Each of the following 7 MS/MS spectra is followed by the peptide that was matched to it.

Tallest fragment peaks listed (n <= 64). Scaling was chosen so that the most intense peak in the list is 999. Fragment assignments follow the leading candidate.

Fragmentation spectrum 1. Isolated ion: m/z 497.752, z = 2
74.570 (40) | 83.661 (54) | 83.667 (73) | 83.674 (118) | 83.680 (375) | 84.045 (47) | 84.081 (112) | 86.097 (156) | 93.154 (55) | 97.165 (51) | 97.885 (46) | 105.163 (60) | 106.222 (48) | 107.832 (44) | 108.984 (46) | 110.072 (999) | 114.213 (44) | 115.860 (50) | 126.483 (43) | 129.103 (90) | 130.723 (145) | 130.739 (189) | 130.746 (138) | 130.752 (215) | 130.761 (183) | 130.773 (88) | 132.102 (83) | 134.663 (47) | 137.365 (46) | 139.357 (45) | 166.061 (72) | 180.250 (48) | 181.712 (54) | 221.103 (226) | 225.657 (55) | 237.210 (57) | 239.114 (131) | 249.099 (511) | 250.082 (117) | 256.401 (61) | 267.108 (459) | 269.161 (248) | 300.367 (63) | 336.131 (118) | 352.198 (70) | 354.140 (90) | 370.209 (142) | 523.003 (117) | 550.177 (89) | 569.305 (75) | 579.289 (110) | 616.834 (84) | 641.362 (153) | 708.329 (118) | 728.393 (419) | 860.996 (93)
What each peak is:
132.102  y1+ +L
269.161  y2+ +H
370.209  y3+ +T
641.362  y6+ +TGI
728.393  y7+ +S
267.108  b2+ +EH
354.140  b3+ +S
352.198  y3-H2O+
249.099  b2-H2O+
336.131  b3-H2O+
708.329  b7-H2O+
239.114  a2+
84.045  Imm-E-H2O
86.097  Imm-L/I
110.072  Imm-H
Proposed peptide: EHSTGITHL
Posterior probability: 0.99
Mods: none
Chemical formula: C42H67N13O15
Matched intensity: 50%
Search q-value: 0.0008

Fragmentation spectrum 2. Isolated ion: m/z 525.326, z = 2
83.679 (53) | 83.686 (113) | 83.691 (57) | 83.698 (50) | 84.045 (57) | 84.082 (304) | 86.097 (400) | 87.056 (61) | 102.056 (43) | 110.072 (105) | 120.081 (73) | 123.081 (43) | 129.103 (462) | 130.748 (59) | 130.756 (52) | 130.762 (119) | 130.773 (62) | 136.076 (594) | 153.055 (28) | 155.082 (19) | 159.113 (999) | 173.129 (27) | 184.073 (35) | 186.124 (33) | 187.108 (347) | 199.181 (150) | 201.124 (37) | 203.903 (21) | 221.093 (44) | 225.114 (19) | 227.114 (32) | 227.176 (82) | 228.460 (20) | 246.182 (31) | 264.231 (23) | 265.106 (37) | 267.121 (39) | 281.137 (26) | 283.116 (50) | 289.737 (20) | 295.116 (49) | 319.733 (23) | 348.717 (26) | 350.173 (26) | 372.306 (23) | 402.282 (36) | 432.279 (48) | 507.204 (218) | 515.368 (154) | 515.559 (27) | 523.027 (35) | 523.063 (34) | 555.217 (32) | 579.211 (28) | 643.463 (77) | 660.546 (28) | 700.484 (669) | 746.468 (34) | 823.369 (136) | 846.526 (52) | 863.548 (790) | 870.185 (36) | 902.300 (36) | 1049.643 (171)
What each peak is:
246.182  y2+ +KV
402.282  y3+ +R
515.368  y4+ +L
643.463  y5+ +K
700.484  y6+ +G
863.548  y7+ +Y
432.279  y7++
187.108  b2+ +SV
350.173  b3+ +Y
846.526  y7-NH3+
159.113  a2+
1049.643  precursor+
186.124  int(GK)
221.093  int(YG)
84.082  Imm-K-NH3
86.097  Imm-L/I
136.076  Imm-Y
Proposed peptide: SVYGKLRKV
Posterior probability: 0.99
Mods: none
Chemical formula: C48H84N14O12
Matched intensity: 63%
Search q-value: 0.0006

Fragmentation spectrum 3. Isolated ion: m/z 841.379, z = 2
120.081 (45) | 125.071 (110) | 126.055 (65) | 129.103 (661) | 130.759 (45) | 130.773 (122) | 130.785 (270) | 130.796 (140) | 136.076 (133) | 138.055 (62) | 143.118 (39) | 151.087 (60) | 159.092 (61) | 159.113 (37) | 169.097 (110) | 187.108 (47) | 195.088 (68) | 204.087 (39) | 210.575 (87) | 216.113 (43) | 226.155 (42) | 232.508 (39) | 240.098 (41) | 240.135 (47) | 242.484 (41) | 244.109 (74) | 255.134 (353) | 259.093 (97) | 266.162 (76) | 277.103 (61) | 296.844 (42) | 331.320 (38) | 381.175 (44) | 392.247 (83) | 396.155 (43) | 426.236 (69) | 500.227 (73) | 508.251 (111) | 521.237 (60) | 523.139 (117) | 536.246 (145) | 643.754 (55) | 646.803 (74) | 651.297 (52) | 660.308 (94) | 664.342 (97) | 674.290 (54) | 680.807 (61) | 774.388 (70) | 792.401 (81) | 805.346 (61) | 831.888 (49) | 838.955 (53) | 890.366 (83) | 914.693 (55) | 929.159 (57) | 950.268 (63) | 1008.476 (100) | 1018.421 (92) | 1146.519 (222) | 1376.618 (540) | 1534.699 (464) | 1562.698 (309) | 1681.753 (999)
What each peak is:
500.227  y4+
674.290  y6+ +SS
890.366  y8+ +SE
1018.421  y9+ +Q
1146.519  y10+ +K
536.246  b5+
664.342  b6+ +K
792.401  b7+ +Q
1008.476  b9+ +SE
660.308  b12++ +SSH
1376.618  b13+ +G
1562.698  b14+ +W
381.175  b4-H2O+
774.388  b7-H2O+
651.297  b12-H2O++
508.251  a5+
1534.699  a14+
1681.753  precursor+
159.092  Imm-W
Proposed peptide: [-17.0265]-QVSTHKQSESSHGWT
Posterior probability: 0.99
Mods: cyclisation to pyroglutamate on the N-terminus
Chemical formula: C71H104N22O26
Matched intensity: 48%
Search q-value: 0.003

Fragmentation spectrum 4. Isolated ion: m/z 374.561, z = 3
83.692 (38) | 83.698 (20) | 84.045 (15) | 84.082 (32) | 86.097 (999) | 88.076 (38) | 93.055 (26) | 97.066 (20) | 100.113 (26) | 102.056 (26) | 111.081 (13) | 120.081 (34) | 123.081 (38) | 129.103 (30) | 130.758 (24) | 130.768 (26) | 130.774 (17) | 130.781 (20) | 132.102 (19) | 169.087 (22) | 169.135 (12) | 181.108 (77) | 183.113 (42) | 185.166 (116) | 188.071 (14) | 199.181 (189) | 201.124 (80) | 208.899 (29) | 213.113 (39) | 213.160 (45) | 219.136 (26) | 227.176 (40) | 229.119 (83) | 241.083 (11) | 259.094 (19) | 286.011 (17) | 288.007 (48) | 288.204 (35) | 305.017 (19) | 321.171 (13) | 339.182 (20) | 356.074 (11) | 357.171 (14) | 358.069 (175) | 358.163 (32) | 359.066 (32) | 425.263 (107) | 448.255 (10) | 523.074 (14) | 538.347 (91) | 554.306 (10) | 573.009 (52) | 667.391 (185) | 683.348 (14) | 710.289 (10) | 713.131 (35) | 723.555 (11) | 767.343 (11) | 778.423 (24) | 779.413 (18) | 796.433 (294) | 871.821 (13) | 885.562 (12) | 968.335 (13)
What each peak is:
132.102  y1+ +L
288.204  y2+ +R
425.263  y3+ +H
538.347  y4+ +I
667.391  y5+ +E
796.433  y6+ +E
448.255  y7++ +V
227.176  b2+ +LL
778.423  y6-H2O+
779.413  y6-NH3+
199.181  a2+
185.166  int(LV-CO)
201.124  int(VE-CO)
213.160  int(LV)
229.119  int(VE)
241.083  int(EE-H2O)
259.094  int(EE)
358.163  int(VEE)
84.045  Imm-E-H2O
86.097  Imm-L/I
102.056  Imm-E
Proposed peptide: LLVEEIHRL
Posterior probability: 0.99
Mods: none
Chemical formula: C51H88N14O14
Matched intensity: 67%
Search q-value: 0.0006

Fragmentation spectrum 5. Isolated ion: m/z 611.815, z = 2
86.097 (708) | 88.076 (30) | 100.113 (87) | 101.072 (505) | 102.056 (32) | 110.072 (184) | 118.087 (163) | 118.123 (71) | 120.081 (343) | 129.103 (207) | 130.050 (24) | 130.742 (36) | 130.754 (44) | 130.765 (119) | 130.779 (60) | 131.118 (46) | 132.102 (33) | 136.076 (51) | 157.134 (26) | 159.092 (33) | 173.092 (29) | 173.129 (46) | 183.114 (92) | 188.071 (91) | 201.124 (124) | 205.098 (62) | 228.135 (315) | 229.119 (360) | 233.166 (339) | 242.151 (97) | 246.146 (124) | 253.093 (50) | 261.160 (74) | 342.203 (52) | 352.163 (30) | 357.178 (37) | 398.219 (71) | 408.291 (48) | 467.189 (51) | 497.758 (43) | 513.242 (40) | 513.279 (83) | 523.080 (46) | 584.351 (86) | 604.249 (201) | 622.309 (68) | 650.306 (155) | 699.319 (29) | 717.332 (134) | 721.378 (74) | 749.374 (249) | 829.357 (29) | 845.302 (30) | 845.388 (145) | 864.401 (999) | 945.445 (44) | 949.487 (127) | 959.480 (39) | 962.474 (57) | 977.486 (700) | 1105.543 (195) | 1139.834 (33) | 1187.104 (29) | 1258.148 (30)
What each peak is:
118.087  y1+ +V
246.146  y2+ +Q
962.474  y8+
261.160  b2+ +FL
398.219  b3+ +H
513.242  b4+ +D
650.306  b5+ +H
749.374  b6+ +V
864.401  b7+ +D
977.486  b8+ +L
1105.543  b9+ +Q
228.135  y2-H2O+
229.119  y2-NH3+
342.203  y3-NH3+
945.445  y8-NH3+
959.480  b8-H2O+
233.166  a2+
622.309  a5+
721.378  a6+
949.487  a8+
242.151  int(LQ)
253.093  int(HD)
352.163  int(DHV)
357.178  int(DLQ)
467.189  int(DHVD)
86.097  Imm-L/I
101.072  Imm-Q
110.072  Imm-H
120.081  Imm-F
Proposed peptide: FLHDHVDLQV
Posterior probability: 0.99
Mods: none
Chemical formula: C56H83N15O16
Matched intensity: 73%
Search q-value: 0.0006

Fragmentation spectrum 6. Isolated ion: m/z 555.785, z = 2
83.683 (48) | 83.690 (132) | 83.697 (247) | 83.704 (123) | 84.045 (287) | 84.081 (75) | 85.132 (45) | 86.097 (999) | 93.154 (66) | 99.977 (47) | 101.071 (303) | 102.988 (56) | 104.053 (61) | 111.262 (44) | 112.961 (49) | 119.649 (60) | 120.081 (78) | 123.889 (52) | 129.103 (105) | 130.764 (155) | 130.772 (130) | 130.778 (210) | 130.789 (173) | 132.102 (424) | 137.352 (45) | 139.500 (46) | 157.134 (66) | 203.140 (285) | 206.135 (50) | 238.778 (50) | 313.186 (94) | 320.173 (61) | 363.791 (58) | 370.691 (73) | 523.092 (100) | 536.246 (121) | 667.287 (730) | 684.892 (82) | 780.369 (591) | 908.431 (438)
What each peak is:
132.102  y1+ +L
203.140  y2+ +A
320.173  b2+ +YR
536.246  b4+ +TD
667.287  b5+ +M
780.369  b6+ +I
908.431  b7+ +Q
313.186  y3-H2O+
84.045  Imm-Q-NH3
86.097  Imm-L/I
101.071  Imm-Q
104.053  Imm-M
Proposed peptide: YRTDMIQAL
Posterior probability: 0.99
Mods: none
Chemical formula: C48H79N13O15S
Matched intensity: 64%
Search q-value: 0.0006

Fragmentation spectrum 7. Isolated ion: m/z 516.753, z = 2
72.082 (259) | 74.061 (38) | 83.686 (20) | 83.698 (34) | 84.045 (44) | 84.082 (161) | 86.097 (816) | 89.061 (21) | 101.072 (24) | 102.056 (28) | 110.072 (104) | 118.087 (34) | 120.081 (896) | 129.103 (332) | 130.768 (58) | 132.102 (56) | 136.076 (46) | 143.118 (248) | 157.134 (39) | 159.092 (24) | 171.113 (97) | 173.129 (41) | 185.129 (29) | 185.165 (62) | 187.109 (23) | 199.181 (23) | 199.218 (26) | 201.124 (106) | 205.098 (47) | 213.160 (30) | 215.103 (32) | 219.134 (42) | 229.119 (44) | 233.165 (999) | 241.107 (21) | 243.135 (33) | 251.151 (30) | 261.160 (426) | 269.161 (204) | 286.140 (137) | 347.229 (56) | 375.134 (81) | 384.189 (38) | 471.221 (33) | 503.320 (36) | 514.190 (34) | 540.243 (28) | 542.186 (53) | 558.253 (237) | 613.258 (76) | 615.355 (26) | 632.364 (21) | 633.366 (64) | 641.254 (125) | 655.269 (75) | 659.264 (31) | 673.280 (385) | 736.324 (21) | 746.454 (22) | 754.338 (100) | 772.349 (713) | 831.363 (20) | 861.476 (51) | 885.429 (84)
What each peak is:
132.102  y1+ +L
269.161  y2+ +H
384.189  y3+ +D
471.221  y4+ +S
558.253  y5+ +S
673.280  y6+ +D
772.349  y7+ +V
885.429  y8+ +L
261.160  b2+ +FL
251.151  y2-H2O+
540.243  y5-H2O+
655.269  y6-H2O+
754.338  y7-H2O+
233.165  a2+
185.165  int(LV-CO)
187.109  int(VD-CO)
213.160  int(LV)
215.103  int(VD)
72.082  Imm-V
86.097  Imm-L/I
110.072  Imm-H
120.081  Imm-F
Proposed peptide: FLVDSSDHL
Posterior probability: 0.99
Mods: none
Chemical formula: C46H69N11O16
Matched intensity: 69%
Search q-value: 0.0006

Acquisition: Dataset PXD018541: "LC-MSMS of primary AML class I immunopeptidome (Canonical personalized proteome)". This sample is of Homo sapiens origin. About 98 million thawed leukemic blasts were snap-frozen. MHC class I peptides were immunopurified and analysed by label-free LC-MS/MS on a Q Exactive HF, mostly in two technical replicates per sample. Prep note: protease digestion skipped. The spectra were recorded on Q Exactive HF.